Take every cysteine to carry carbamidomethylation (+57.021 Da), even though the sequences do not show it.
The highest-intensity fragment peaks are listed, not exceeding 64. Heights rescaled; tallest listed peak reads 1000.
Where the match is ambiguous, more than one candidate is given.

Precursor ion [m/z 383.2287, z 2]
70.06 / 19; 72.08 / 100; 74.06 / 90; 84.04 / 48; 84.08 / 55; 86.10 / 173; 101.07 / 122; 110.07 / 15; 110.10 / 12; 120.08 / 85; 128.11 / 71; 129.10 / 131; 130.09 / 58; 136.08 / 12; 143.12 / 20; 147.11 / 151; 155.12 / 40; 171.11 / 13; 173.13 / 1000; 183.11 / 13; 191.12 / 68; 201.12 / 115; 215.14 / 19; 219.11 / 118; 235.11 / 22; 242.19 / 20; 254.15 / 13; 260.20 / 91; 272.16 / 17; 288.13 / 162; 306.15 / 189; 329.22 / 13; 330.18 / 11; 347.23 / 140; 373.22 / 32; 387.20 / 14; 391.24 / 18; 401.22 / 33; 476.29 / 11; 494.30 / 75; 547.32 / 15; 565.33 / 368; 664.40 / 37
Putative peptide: TVAFSIK (confidence 99%)
Calculated mass: 764.4432 Da; Precursor error: -0.5 ppm; Share of listed intensity explained: 89%; From protein: RNA recognition motif-containing protein (TGME49_290660, S8F3H0); Residues the ladder does not order: none
Assignments:
70.06 / 19 unassigned; 72.08 / 100 immonium V; 74.06 / 90 a1; 84.04 / 48 unassigned; 84.08 / 55 immonium K-NH3; 86.10 / 173 immonium L/I; 101.07 / 122 unassigned; 110.07 / 15 unassigned; 110.10 / 12 unassigned; 120.08 / 85 immonium F; 128.11 / 71 unassigned; 129.10 / 131 y1-H2O; 130.09 / 58 y1-NH3; 136.08 / 12 unassigned; 143.12 / 20 internal VA-CO; 147.11 / 151 y1; 155.12 / 40 unassigned; 171.11 / 13 internal VA; 173.13 / 1000 a2; 183.11 / 13 b2-H2O; 191.12 / 68 internal AF-CO; 201.12 / 115 b2; 215.14 / 19 unassigned; 219.11 / 118 internal AF; 235.11 / 22 internal FS; 242.19 / 20 y2-H2O; 254.15 / 13 b3-H2O; 260.20 / 91 y2; 272.16 / 17 b3; 288.13 / 162 internal AFS-H2O; 306.15 / 189 internal AFS; 329.22 / 13 y3-H2O; 330.18 / 11 unassigned; 347.23 / 140 y3; 373.22 / 32 unassigned; 387.20 / 14 unassigned; 391.24 / 18 unassigned; 401.22 / 33 b4-H2O; 476.29 / 11 y4-H2O; 494.30 / 75 y4; 547.32 / 15 y5-H2O; 565.33 / 368 y5; 664.40 / 37 y6

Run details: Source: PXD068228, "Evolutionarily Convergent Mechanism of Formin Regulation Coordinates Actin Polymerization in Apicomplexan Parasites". The material is from Toxoplasma gondii ME49. The sample: strain: ME49; extract: in-gel tryptic digest. Peptides were generated by digestion with trypsin. Instrument for these spectra: Orbitrap Eclipse.